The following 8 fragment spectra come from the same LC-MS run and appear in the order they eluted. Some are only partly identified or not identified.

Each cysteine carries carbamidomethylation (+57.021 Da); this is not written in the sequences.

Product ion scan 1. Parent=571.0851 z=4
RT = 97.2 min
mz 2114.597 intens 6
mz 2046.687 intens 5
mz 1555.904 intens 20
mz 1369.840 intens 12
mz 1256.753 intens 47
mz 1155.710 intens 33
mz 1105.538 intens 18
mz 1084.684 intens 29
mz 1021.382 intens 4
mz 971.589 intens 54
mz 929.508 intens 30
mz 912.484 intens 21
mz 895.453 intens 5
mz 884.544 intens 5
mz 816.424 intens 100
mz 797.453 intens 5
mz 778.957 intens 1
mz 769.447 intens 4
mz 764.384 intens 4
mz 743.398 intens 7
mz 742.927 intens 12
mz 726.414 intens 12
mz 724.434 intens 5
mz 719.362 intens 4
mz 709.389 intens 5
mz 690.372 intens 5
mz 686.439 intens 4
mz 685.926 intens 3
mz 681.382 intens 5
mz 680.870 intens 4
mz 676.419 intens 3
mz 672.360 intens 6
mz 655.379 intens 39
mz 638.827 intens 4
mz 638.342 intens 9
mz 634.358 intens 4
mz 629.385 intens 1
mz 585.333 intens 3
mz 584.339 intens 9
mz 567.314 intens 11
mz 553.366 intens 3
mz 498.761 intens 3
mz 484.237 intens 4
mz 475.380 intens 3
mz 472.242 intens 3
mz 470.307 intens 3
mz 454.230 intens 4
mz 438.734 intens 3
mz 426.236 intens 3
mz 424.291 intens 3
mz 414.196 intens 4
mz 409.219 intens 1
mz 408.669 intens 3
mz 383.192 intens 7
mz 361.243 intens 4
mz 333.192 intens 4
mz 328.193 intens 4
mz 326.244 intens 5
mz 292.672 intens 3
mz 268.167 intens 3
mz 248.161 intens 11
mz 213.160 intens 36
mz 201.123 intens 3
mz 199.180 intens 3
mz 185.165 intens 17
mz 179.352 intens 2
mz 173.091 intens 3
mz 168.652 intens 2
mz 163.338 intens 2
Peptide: KLLDNAAADLTAISGQKPLITK (0.99)
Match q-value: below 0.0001
Assigned peaks: {"internal TA": 173.09, "internal IS": 201.12, "y2": 248.16, "b5^2": 292.67, "b6^2": 328.19, "y3": 361.24, "internal LDNA": 414.20, "y5-H2O": 553.37, "b5-NH3": 567.31, "b5": 584.34, "b6-NH3": 638.34, "b6": 655.38, "y13-H2O^2": 676.42, "b14-H2O^2": 690.37, "b7-NH3": 709.39, "b7": 726.41, "y14^2": 742.93, "y15-H2O^2": 769.45, "b8": 797.45, "y8": 884.54, "b9-NH3": 895.45, "b9": 912.48, "y9": 971.59, "y10": 1084.68, "y11": 1155.71, "y12": 1256.75, "y13": 1369.84, "y15": 1555.90}

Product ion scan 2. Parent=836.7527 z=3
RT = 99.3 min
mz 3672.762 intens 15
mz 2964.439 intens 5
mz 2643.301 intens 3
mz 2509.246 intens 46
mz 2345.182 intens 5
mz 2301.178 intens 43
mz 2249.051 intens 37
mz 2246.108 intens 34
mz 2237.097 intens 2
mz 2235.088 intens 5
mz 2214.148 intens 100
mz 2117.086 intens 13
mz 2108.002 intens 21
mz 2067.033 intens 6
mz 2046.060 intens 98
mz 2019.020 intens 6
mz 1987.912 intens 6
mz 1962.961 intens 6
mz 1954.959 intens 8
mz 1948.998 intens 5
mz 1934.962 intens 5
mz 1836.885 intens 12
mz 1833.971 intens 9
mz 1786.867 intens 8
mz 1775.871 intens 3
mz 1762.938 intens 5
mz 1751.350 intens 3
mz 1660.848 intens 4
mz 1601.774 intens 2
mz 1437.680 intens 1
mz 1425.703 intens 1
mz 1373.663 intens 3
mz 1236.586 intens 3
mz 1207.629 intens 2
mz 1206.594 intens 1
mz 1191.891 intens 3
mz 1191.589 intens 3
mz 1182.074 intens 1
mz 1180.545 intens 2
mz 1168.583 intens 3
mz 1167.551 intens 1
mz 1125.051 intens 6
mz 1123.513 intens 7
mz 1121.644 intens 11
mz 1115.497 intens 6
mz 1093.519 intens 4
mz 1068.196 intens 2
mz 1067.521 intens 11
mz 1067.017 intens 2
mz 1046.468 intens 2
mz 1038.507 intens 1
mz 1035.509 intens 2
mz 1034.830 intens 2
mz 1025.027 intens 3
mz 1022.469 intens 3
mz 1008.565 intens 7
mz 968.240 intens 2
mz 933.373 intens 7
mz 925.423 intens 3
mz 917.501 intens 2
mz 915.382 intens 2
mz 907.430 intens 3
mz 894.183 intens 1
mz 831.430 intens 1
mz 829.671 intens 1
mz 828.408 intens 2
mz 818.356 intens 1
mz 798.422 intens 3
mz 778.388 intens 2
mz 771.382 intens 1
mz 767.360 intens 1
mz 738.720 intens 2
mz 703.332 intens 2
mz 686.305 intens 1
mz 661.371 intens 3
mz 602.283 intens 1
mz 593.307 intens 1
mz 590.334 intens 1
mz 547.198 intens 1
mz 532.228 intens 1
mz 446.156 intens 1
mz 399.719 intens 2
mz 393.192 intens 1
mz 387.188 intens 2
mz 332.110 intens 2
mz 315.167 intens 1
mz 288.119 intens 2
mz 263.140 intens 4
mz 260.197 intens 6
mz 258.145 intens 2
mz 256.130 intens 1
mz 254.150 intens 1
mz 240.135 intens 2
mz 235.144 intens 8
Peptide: YVIDELDQICQRDRSELDLK (0.90)
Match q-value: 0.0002
Assigned peaks: {"a2": 235.14, "y2": 260.20, "b2": 263.14, "b5-H2O": 602.28, "y17^2": 1067.02, "b17^2": 1067.52, "y13": 1660.85, "y14": 1775.87, "b14-H2O": 1786.87, "y18": 2246.11, "b18": 2249.05, "y19": 2345.18}
Another precursor seems to contribute: VTGETNTDDLSPAPDAWSRPDIPLHAQAMLK (4+, m/z 837.42): b3 258.15, b4 387.19, y5 590.33, y6 661.37, b8 818.36, y9 1008.57, b10 1046.47, y10 1121.64, y15 1762.94, y16 1833.97, y17 1949.00, y18 2046.06, y19 2117.09, y20 2214.15, y21 2301.18

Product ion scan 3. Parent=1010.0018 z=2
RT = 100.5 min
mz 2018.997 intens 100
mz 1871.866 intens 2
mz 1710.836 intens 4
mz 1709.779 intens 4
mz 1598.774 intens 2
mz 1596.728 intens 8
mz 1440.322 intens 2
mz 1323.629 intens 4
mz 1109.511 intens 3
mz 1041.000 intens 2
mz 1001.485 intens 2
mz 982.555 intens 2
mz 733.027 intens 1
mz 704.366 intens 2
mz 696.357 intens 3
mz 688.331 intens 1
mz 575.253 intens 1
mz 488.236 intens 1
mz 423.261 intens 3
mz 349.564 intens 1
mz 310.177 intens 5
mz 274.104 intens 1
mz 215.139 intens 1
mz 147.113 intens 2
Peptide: [Gln->pyro-Glu]-QWQERGNNITISADLYK (0.90)
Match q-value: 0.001
Assigned peaks: {"y1": 147.11, "y2": 310.18, "y3": 423.26, "y6": 696.36, "precursor-NH3^2": 1001.49, "b9": 1109.51, "b11": 1323.63, "b14": 1596.73, "precursor": 2019.00}

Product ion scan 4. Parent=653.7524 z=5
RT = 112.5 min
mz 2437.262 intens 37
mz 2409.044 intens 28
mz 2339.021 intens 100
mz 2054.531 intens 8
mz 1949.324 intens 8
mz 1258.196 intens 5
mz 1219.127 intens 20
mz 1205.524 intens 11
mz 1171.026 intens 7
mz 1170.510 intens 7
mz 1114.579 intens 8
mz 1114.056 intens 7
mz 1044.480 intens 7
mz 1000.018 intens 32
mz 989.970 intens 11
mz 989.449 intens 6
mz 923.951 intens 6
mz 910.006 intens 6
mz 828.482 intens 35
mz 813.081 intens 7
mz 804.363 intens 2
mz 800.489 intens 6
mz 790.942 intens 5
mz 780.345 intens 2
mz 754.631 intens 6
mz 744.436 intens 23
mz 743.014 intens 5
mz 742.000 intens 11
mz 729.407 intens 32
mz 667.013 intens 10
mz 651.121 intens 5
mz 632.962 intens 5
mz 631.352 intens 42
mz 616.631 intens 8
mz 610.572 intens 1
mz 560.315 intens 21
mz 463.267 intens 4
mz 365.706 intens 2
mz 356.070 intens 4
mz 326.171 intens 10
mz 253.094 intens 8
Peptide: MNRTILVPIDISDSELTQRVISHVEAEAK (0.60); alternatively something else (0.40)
Assigned peaks: {"internal PID": 326.17, "b8^2": 463.27, "y18^3": 667.01, "b6": 729.41, "y14^2": 790.94, "y22^3": 813.08, "b7": 828.48, "y18^2": 1000.02, "y20^2": 1114.06, "y22^2": 1219.13, "y22": 2437.26}

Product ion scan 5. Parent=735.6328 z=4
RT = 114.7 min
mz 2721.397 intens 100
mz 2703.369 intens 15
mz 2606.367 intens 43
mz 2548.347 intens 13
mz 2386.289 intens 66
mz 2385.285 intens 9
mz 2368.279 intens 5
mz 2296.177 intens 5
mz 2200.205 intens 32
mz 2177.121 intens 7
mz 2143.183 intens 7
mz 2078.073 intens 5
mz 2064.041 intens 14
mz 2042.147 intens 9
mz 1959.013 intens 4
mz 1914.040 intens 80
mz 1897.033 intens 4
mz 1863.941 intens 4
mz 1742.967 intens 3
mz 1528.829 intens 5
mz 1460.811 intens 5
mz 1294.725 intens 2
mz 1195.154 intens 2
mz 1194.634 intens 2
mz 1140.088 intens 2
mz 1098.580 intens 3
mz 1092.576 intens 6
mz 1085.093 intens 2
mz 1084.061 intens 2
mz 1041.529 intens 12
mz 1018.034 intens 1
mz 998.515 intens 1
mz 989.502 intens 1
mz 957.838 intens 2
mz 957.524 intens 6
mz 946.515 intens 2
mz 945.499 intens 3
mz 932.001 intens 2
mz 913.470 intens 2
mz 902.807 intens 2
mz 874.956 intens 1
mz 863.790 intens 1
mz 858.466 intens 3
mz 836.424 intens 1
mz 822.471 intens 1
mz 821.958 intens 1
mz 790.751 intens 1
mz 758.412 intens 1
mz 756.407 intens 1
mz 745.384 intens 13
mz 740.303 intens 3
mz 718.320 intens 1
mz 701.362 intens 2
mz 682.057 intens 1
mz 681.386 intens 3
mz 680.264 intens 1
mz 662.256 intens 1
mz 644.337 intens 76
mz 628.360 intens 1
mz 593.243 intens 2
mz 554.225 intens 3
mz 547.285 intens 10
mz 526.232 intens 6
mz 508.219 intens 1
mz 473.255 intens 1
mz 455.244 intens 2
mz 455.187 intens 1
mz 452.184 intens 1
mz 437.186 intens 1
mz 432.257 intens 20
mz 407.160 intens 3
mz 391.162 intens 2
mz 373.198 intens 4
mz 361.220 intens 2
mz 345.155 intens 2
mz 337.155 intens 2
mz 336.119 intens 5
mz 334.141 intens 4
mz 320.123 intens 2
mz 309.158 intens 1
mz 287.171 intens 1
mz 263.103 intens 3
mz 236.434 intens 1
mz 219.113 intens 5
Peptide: AFDGYWGTKPQIDRLVFSITPDASVR (0.99)
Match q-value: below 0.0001
Assigned peaks: {"b2": 219.11, "internal FD": 263.10, "internal GTK": 287.17, "internal FDG": 320.12, "b3": 334.14, "internal DGY": 336.12, "internal WGT": 345.16, "y3": 361.22, "y7^2": 373.20, "b4": 391.16, "y4": 432.26, "y9^2": 473.26, "internal YWGT": 508.22, "a5": 526.23, "y5": 547.29, "b5": 554.23, "y6": 644.34, "y18^3": 681.39, "b6": 740.30, "y7": 745.38, "y8": 858.47, "y9": 945.50, "y17^2": 957.52, "b17-NH3^2": 989.50, "b18^2": 1041.53, "y10": 1092.58, "b20-NH3^2": 1140.09, "y13": 1460.81, "y17-NH3": 1897.03, "y17": 1914.04, "y18": 2042.15, "b18-H2O": 2064.04, "y19": 2143.18, "b19-H2O": 2177.12, "y20": 2200.21, "b20": 2296.18, "y21-H2O": 2368.28, "y21": 2386.29, "y23": 2606.37, "y24-H2O": 2703.37, "y24": 2721.40}

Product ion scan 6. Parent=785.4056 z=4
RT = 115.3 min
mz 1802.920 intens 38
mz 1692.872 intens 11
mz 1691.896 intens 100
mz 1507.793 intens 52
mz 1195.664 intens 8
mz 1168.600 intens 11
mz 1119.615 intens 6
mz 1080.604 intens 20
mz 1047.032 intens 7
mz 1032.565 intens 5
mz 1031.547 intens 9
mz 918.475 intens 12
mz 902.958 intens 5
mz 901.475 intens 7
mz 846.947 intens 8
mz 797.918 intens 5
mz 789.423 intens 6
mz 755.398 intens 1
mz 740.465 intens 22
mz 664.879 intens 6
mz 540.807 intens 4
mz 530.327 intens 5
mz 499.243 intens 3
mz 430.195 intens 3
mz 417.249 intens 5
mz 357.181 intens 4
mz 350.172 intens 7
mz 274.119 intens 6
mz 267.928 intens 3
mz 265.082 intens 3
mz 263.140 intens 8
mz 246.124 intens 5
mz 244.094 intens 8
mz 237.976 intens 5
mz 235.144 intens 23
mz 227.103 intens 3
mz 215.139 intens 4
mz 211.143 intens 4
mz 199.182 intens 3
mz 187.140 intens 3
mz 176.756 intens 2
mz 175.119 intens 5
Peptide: AGDIAAAIGLKDVTTGDTLCDPENPIILER (0.90)
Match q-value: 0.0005
Assigned peaks: {"y1": 175.12, "b3": 244.09, "b4": 357.18, "y3": 417.25, "b6": 499.24, "y4": 530.33, "y9^2": 540.81, "y6": 740.47, "y9": 1080.60, "b13": 1195.66}

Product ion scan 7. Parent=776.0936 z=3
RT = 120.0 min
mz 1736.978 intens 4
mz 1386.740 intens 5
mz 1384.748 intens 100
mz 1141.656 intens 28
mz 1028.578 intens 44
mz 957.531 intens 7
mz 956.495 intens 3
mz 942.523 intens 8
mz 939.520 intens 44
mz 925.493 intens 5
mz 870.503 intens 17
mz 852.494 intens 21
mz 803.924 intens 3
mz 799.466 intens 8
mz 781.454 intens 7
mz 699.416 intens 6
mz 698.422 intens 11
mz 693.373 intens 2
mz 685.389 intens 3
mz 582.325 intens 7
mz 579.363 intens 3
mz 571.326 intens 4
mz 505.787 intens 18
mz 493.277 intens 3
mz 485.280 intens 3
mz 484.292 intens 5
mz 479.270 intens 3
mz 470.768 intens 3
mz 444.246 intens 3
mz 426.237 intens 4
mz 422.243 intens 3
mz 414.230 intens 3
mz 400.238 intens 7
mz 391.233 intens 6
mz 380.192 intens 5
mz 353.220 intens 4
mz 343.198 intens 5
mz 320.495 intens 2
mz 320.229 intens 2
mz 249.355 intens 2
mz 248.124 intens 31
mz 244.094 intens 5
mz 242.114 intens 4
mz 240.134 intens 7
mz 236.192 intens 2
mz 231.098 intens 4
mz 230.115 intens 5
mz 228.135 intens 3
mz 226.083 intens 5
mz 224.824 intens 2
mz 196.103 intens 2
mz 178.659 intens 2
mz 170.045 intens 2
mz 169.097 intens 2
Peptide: RIVDTLTASALNEPAALSAALTQ (0.90)
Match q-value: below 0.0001
Assigned peaks: {"internal PA": 169.10, "internal NE-H2O": 226.08, "internal LN": 228.14, "y2-H2O": 230.12, "y2-NH3": 231.10, "internal PAA": 240.13, "internal NE": 244.09, "y2": 248.12, "y3-H2O": 343.20, "internal PAAL": 353.22, "b7-H2O^2": 391.23, "b7^2": 400.24, "y4-H2O": 414.23, "b9^2": 479.27, "b4": 484.29, "y5-H2O": 485.28, "b10-H2O^2": 505.79, "b11^2": 571.33, "y7-H2O": 685.39, "b6": 698.42, "b7-H2O": 781.45, "b7": 799.47, "b16-NH3^2": 803.92, "b8-H2O": 852.49, "b8": 870.50, "y10-NH3": 925.49, "b9-H2O": 939.52, "y10": 942.52, "b9": 957.53, "b10": 1028.58, "b11": 1141.66, "b13": 1384.75, "b17": 1736.98}

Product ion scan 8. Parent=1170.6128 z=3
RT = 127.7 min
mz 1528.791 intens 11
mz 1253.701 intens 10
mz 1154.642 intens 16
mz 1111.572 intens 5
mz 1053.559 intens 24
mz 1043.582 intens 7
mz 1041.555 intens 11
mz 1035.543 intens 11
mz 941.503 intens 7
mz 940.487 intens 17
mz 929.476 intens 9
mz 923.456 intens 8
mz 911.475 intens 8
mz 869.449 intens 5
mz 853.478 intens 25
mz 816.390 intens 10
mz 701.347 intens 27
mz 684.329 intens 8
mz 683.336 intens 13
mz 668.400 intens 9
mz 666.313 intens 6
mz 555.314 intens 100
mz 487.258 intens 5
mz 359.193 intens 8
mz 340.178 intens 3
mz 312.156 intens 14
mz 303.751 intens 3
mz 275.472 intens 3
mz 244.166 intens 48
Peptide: TIATENAPAAIGPYVQGVDLGSMVITSGQIPVDPK (0.90)
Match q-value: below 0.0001
Assigned peaks: {"y2": 244.17, "internal PVD": 312.16, "y3": 359.19, "y5": 555.31, "y6": 668.40, "b7-H2O": 683.34, "b7": 701.35, "y8": 853.48, "b10-NH3": 923.46, "b11-H2O": 1035.54, "y10": 1041.56, "b11": 1053.56, "y11": 1154.64, "y12": 1253.70}

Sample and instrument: Sample organism: Salmonella enterica subsp. enterica serovar Typhimurium str. 14028S. Digest: trypsin. MS/MS acquired on Q Exactive.